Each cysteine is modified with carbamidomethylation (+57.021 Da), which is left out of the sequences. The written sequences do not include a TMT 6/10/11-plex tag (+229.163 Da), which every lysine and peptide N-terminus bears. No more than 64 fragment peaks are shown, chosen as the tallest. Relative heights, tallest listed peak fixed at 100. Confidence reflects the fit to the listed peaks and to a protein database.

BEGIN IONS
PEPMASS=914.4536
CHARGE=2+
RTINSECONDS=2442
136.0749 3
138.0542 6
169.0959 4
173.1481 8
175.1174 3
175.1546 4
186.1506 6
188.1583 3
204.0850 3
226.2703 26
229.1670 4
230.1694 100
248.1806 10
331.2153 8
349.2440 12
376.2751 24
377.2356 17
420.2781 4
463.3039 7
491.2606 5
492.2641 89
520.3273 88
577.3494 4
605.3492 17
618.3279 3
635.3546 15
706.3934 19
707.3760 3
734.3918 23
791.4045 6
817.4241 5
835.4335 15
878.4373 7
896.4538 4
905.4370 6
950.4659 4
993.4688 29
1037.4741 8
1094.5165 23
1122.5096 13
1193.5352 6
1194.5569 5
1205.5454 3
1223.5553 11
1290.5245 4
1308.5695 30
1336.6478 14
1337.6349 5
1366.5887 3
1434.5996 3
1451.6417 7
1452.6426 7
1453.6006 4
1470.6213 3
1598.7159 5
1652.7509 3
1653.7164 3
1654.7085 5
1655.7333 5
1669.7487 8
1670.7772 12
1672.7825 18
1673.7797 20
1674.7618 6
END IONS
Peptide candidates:
#1 FDIEGSDEADGSK (99%)
Elemental formula: C72[13C]8H124N16[15N]2O30 | Precursor error: -0.7 ppm | Share of listed intensity explained: 74% | Bond coverage: 12 of 12 | Taxon: Homo sapiens
Annotated peaks:
ion	m/z
whole tag	230.1694
a1	349.2440
y1	376.2751
b1	377.2356
y2	463.3039
b2	492.2641
y3	520.3273
a3	577.3494
b3	605.3492
y4-NH3	618.3279
y4	635.3546
y5	706.3934
b4	734.3918
b5	791.4045
y6-H2O	817.4241
y6	835.4335
b6	878.4373
precursor-H2O(2+)	905.4370
y7	950.4659
b7	993.4688
y8	1037.4741
y9	1094.5165
b8	1122.5096
b9	1193.5352
y10-H2O	1205.5454
y10	1223.5553
b10	1308.5695
y11	1336.6478
b12-H2O	1434.5996
y12	1451.6417
b12	1452.6426

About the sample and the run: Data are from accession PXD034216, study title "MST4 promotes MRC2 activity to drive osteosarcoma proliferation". In terms of species, the sample is from Homo sapiens. The sample: strain: SaOS-2; material: osteosarcoma cells; tmt mix: MST4 overexpression and empty vector control, three replicates each. The proteins underwent trypsin digestion. Instrument: Orbitrap Fusion (fragmentation by HCD).